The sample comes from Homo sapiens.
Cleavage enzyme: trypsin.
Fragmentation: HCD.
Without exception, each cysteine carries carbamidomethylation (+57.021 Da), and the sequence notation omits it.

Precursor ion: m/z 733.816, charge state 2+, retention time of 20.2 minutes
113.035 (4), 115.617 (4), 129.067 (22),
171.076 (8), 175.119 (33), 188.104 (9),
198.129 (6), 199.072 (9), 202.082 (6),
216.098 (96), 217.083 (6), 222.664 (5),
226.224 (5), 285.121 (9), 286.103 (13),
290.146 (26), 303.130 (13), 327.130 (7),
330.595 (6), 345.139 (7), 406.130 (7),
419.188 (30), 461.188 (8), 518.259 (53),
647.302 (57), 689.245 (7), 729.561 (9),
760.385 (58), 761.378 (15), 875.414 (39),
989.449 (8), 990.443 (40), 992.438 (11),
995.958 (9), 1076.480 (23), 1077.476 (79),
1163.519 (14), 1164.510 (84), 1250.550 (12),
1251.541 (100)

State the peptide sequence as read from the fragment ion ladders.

Precursor record: m/z 733.816 | charge 2+ | neutral mass 1465.617 Da.

From a start of water plus a proton (19.018), the y ions read from the C-terminal end:
y1 175.119: +156.101 = R
y2 290.146: +115.027 = D
y3 419.188: +129.042 = E
y4 518.259: +99.071 = V
y5 647.302: +129.043 = E
y6 760.385: +113.083 = L/I
y7 875.414: +115.029 = D
y8 990.443: +115.029 = a mass that would fit D
y9 1077.476: +87.033 = S
y10 1164.510: +87.034 = S
y11 1251.541: +87.031 = S
Mass difference, last y ion to MH+: 215.08 = a gap that could be N + T, or Q + S

Stepping through the b ions from the N-terminus, beginning from a proton (1.007):
b2 216.098: +215.091 = a gap that could be N + T, or Q + S
b3 303.130: +87.032 = S

Reading, N- to C-terminus: {215.091}SSS{115.029}DLEVEDR (unresolved stretches are given as masses). I and L are not distinguished.

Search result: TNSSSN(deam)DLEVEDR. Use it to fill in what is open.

TN weighs 215.091, for the gap of 215.091.
N(deam) weighs 115.027, for the gap of 115.029.
Calculated mass 1465.617 Da; observed 1465.617 Da.

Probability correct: 0.99
Matched peaks: y1 (175.12); a2 (188.10); b2-NH3 (199.07); NS internal (202.08); b2 (216.10); b3-H2O (285.12); b3-NH3 (286.10); y2 (290.15); b3 (303.13); y3 (419.19); y4 (518.26); y5 (647.30); b7-H2O (689.25); y6 (760.39); y7 (875.41); y8 (990.44); y9 (1077.48); y10 (1164.51); y11 (1251.54)